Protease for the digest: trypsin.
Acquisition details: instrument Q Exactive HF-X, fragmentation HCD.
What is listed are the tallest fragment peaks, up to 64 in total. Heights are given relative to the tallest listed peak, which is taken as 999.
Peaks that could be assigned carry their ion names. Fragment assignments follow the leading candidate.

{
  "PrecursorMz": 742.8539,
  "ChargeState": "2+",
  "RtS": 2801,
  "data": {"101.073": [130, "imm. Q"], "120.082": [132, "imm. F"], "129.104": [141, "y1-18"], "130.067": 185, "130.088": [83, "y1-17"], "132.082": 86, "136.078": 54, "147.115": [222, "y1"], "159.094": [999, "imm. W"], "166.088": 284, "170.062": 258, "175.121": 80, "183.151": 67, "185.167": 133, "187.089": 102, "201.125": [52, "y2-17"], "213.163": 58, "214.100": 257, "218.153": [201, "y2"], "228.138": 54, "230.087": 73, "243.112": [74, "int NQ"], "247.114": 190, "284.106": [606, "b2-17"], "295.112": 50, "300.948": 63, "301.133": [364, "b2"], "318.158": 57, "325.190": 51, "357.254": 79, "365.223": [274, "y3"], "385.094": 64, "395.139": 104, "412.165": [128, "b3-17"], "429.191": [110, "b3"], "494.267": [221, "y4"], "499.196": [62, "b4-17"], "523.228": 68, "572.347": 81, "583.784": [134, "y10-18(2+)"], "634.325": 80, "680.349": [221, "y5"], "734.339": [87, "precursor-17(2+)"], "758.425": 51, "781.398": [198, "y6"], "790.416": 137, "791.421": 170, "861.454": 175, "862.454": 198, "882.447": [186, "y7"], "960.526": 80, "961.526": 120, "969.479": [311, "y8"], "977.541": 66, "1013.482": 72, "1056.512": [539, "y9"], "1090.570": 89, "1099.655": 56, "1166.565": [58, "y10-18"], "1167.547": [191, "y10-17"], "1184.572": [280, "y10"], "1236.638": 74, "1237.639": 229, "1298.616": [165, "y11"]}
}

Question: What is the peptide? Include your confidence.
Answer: WNQSSTTWEFAK
Match confidence: 99%
Probable second peptide in the scan: VM(+15.99)FEVAGVSEATAR, charge 2, m/z 741.88; its peaks: y1 175.121, b2 247.114, b4 523.228, y6 634.325, y8 790.416, y9 861.454, y10 960.526, y12 1236.638